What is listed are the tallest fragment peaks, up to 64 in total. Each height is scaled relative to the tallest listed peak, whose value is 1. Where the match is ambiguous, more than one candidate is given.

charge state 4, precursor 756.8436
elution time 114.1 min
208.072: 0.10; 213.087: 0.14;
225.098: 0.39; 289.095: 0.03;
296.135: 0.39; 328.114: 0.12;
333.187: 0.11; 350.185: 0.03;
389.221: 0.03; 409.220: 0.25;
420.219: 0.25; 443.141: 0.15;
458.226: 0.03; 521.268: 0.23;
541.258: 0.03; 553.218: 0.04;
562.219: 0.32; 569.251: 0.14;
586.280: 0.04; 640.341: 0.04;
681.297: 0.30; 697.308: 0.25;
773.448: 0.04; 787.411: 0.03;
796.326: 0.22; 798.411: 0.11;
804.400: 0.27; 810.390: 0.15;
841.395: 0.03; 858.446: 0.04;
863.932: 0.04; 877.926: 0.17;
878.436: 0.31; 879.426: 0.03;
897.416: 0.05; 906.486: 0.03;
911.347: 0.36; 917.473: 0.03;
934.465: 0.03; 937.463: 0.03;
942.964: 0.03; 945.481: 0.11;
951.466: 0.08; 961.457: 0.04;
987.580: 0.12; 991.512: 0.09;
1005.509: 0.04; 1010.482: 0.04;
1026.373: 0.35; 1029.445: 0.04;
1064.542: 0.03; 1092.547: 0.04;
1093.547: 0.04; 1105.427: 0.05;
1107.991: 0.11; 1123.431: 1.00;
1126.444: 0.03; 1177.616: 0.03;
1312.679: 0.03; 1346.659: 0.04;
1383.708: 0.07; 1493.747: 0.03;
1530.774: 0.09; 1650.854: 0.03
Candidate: SHALC[+57.0215]QISAGSRPLEFFPDDDC[+57.0215]TSSAR (confidence 0.99)
Calculated mass: 3023.3502 Da | Mass error: -1.6 ppm | Matched intensity: 75% | Source protein: C-Jun-amino-terminal kinase-interacting protein 3 (Mapk8ip3, Q9ESN9) | Position in protein: 614-640 | Residues whose order the peaks leave open: S1-H2, A9-E15, S25-R27
What each peak is: 333.187 y(3)+ | 420.219 y(4)+ | 521.268 y(5)+ | 681.297 y(6)+ | 796.326 y(7)+ | 911.347 y(8)+ | 1026.373 y(9)+ | 1123.431 y(10)+ | 562.219 y(10)++ | 1107.991 y(20)++ | 225.098 b(2)+ | 296.135 b(3)+ | 409.220 b(4)+ | 569.251 b(5)+ | 697.308 b(6)+ | 810.390 b(7)+ | 897.416 b(8)+ | 804.400 b(15)++ | 877.926 b(16)++ | 951.466 b(17)++ | 1105.427 y(10)-H2O+ | 553.218 y(10)-H2O++ | 942.964 b(17)-NH3++ | 213.087 internal-PD | 289.095 internal-C[+57.0215]Q | 328.114 internal-PDD | 443.141 internal-PDDD

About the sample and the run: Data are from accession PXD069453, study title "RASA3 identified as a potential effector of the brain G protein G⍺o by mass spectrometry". Biological source: Mus musculus. The sample: material: whole brain lysate immunoprecipitate; treatment: anti-Gαo IP, GTPγS; dose: 100 µM nucleotide; extract: gel plug in-gel tryptic digest. Peptides were produced with trypsin as the protease. Source instrument: Q Exactive Plus.